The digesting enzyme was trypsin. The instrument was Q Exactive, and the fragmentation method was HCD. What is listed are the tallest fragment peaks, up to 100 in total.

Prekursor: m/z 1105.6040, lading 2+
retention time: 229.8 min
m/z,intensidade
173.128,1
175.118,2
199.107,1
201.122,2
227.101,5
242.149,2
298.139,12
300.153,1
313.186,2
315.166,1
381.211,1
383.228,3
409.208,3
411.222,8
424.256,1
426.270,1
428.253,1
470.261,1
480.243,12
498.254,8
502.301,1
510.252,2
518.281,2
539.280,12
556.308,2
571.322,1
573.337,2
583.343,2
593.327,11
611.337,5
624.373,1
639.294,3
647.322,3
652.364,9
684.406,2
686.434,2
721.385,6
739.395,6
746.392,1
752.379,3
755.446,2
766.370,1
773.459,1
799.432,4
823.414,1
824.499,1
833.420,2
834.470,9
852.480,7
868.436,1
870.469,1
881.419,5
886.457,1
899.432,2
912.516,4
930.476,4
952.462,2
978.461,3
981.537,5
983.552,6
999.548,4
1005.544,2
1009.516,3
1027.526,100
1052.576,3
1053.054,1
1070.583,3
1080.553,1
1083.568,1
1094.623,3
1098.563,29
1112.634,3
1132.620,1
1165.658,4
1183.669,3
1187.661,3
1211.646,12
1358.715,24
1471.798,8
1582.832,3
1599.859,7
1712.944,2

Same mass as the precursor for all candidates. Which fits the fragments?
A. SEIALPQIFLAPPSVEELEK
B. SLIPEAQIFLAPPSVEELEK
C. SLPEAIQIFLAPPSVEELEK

C fits best. b and y ions that find a matching peak: 17 for A, 19 for B and 21 for C.

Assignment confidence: 99%
Fragment ions:
m/z 173.13: a2
m/z 199.11: internal-PE-CO
m/z 201.12: b2
m/z 227.10: internal-PE
m/z 242.15: internal-IQ
m/z 298.14: internal-PEA
m/z 313.19: internal-AIQ
m/z 381.21: internal-PPSV
m/z 409.21: b4-H2O
m/z 411.22: internal-LPEA
m/z 426.27: internal-AIQI
m/z 470.26: a5
m/z 480.24: b5-H2O
m/z 498.25: b5
m/z 502.30: internal-IQIF
m/z 510.25: internal-PPSVE
m/z 518.28: y4
m/z 539.28: internal-PEAIQ
m/z 583.34: a6
m/z 593.33: b6-H2O
m/z 611.34: b6
m/z 639.29: internal-PPSVEE
m/z 647.32: y5
m/z 652.36: internal-PEAIQI
m/z 721.39: b7-H2O
m/z 739.40: b7
m/z 746.39: y6
m/z 833.42: y7
m/z 834.47: b8-H2O
m/z 852.48: b8
m/z 930.48: y8
m/z 981.54: b9-H2O
m/z 999.55: b9
m/z 1005.54: y18++
m/z 1009.52: y9-H2O
m/z 1027.53: y9
m/z 1080.55: y10-H2O
m/z 1094.62: b10-H2O
m/z 1098.56: y10
m/z 1112.63: b10
m/z 1165.66: b11-H2O
m/z 1183.67: b11
m/z 1211.65: y11
m/z 1358.72: y12
m/z 1471.80: y13
m/z 1582.83: y14-NH3
m/z 1599.86: y14
m/z 1712.94: y15